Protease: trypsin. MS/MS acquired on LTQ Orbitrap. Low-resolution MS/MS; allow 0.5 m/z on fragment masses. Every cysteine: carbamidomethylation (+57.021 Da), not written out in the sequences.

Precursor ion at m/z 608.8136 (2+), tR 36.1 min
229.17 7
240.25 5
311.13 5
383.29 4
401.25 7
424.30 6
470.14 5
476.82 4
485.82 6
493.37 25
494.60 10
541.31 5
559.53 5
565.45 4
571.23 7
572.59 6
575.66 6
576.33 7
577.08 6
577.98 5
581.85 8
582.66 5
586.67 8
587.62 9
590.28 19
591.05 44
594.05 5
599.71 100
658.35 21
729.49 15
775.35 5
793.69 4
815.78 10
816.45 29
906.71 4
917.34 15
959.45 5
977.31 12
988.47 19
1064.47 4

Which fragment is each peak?
240.25 (y2 +SK[Label:13C(6)]); 311.13 (y3 +A); 424.30 (y4 +L); 571.23 (y5 +M[Oxidation]); 658.35 (y6 +S); 729.49 (y7 +A); 816.45 (y8 +S); 917.34 (y9 +T); 988.47 (y10 +A); 229.17 (b2 +ID); 401.25 (b4 +AT); 977.31 (b10); 1064.47 (b11 +S); 383.29 (b4-H2O); 470.14 (b5-H2O); 541.31 (b6-H2O); 775.35 (b8-H2O); 959.45 (b10-H2O); 599.71 (precursor-H2O(2+))

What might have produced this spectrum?
1) IDATSASM[Oxidation]LASK[Label:13C(6)] (confident, 99%)

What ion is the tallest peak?
That peak, m/z 599.71, is precursor-H2O(2+): the whole peptide after loss of water.